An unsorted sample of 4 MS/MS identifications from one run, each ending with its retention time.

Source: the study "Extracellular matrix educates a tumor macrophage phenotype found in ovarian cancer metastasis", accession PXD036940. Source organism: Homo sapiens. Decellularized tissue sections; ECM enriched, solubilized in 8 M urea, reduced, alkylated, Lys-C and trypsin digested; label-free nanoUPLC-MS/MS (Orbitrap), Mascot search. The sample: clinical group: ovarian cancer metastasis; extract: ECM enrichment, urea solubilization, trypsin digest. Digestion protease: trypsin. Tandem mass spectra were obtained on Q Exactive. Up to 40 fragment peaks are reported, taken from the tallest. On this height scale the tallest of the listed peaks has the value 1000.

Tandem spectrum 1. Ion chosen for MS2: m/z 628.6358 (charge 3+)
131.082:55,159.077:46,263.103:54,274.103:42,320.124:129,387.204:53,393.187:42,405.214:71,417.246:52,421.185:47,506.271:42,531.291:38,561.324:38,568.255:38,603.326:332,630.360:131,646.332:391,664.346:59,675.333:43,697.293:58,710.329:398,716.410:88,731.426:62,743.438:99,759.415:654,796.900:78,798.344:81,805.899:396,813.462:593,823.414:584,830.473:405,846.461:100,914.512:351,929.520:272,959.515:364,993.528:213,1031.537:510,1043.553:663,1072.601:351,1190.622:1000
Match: SADPEGHFETPIWIER
Estimated confidence: near certain
Not ruled out: -
Peak labels:
417.25  y3
603.33  y4
716.41  y5
813.46  y6
914.51  y7
1043.55  y8
1190.62  y9
664.35  y10^2+
805.90  y13^2+
159.08  b2
274.10  b3
796.90  y13-H2O^2+
131.08  a2
421.19  internal PEGH
568.26  internal PEGHF
697.29  internal PEGHFE
Recorded at 79.8 min

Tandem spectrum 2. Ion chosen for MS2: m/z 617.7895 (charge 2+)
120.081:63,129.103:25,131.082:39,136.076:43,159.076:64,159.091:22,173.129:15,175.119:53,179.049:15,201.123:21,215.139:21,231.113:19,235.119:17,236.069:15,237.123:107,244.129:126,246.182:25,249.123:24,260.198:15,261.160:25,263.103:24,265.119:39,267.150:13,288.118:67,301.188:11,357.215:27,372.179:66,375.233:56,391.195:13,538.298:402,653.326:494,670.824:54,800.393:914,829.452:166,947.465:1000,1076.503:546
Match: SAEFFN(+0.98)YTVR
Estimated confidence: near certain
Not ruled out: -
Peak labels:
175.12  y1
375.23  y3
538.30  y4
653.33  y5
800.39  y6
947.47  y7
1076.50  y8
159.08  b2
288.12  b3
131.08  a2
173.13  internal TV-CO
201.12  internal TV
237.12  internal YT-CO
263.10  internal FN(+0.98)
265.12  internal YT
120.08  F immonium
136.08  Y immonium
Recorded at 77.9 min

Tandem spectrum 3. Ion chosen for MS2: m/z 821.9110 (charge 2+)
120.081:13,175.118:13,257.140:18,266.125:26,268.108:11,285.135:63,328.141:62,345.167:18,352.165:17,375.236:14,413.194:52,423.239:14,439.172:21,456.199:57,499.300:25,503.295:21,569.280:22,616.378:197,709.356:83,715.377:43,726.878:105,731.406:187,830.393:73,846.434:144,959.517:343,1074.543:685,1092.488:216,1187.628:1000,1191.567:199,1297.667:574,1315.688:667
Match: (+43.01)-FHQLDIDDLQSIR
Estimated confidence: very likely
Not ruled out: -
Peak labels:
175.12  y1
375.24  y3
503.30  y4
616.38  y5
731.41  y6
846.43  y7
959.52  y8
1074.54  y9
1187.63  y10
1315.69  y11
726.88  y12^2+
328.14  b2
456.20  b3
569.28  b4
1297.67  y11-H2O
439.17  b3-NH3
266.13  internal HQ
120.08  F immonium
Recorded at 97.7 min

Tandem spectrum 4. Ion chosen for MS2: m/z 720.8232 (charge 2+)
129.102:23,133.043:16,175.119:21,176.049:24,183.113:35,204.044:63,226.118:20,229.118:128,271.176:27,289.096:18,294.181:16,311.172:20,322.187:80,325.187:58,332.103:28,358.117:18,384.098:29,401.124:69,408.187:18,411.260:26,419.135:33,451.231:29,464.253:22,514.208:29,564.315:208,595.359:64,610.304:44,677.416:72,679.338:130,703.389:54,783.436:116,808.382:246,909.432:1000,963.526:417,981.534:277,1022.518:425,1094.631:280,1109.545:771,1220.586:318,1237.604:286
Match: (+43.01)-C(+57.02)QSLTEDLEFR
Estimated confidence: very likely
Not ruled out: -
Peak labels:
175.12  y1
322.19  y2
451.23  y3
564.32  y4
679.34  y5
808.38  y6
909.43  y7
1022.52  y8
1109.55  y9
1237.60  y10
204.04  b1
332.10  b2
419.14  b3
1220.59  y10-NH3
610.30  y10-H2O^2+
401.12  b3-H2O
514.21  b4-H2O
176.05  a1
229.12  internal DL
133.04  C(cam) immonium
Recorded at 95.1 min